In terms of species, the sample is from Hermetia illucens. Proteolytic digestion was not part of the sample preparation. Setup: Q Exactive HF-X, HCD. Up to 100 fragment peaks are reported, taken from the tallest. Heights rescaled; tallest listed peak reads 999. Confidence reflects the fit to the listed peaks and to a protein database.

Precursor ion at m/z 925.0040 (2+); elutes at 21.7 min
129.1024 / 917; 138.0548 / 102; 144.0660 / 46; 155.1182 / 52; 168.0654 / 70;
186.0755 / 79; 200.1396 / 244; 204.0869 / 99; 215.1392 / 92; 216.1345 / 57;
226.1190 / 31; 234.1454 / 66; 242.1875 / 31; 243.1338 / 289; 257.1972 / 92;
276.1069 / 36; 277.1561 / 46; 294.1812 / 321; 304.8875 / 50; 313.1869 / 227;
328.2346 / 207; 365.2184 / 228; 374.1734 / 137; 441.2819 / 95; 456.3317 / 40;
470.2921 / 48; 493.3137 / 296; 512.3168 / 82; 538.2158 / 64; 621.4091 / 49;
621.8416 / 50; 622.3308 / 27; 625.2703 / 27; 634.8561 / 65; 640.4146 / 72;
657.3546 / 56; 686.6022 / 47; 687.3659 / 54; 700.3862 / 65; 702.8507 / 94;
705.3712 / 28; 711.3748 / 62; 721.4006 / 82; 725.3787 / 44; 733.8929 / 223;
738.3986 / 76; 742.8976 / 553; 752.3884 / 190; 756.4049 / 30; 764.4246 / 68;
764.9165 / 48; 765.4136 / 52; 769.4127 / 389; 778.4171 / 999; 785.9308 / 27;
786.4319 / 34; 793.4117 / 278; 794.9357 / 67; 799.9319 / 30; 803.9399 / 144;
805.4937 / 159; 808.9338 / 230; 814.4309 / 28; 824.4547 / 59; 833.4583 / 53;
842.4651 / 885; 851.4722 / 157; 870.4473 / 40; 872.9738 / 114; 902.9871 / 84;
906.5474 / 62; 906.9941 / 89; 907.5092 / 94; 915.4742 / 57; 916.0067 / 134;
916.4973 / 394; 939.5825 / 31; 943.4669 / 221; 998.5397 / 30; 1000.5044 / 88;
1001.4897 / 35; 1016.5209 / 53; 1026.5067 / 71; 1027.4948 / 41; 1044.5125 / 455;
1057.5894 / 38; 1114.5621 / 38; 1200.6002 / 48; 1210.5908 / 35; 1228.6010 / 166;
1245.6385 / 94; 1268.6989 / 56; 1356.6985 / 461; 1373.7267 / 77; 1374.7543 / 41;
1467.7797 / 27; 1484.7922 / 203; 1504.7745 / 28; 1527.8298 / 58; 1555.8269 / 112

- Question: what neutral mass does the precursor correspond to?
  It is 1847.993 Da, since (m/z − 1.00728) × 2 gives that value.

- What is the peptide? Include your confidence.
  LEMIGRNETPSKKAKF
Confidence: high, 99%

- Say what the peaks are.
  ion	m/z
y2	294.1812
y3	365.2184
y4	493.3137
y5	621.4091
y7	805.4937
y8	906.5474
y14 2+	803.9399
b2	243.1338
b3	374.1734
b6	700.3862
b7	814.4309
b8	943.4669
b9	1044.5125
b11	1228.6010
b12	1356.6985
b13	1484.7922
b13 2+	742.8976
b14	1555.8269
b14 2+	778.4171
b15 2+	842.4651
y2-NH3	277.1561
y14-H2O 2+	794.9357
b9-H2O	1026.5067
b9-NH3	1027.4948
b11-H2O	1210.5908
b13-H2O 2+	733.8929
b14-H2O 2+	769.4127
b15-H2O 2+	833.4583
a2	215.1392
a7	786.4319
a8	915.4742
a9	1016.5209
a11	1200.6002
a14	1527.8298
parent-H2O 2+	916.0067
parent-NH3 2+	916.4973
int(KA)	200.1396
int(SK)	216.1345
int(KK)	257.1972
int(PSK)	313.1869
int(KKA)	328.2346
int(PSKK)	441.2819
int(KKAK)	456.3317
int(PSKKA)	512.3168
int(PSKKAK)	640.4146

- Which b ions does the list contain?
  b2, b3, b6, b7, b8, b9, b11, b12, b13, b14 and b15.

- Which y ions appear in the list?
  y2, y3, y4, y5, y7, y8 and y14.

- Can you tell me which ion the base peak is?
  The ion at m/z 778.4171 is b14 2+, corresponding to the first 14 residues (LEMIGRNETPSKKA), charge 2+.

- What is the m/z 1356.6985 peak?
  m/z 1356.6985 is identified as b12, representing the first 12 residues (LEMIGRNETPSK), charge 1+.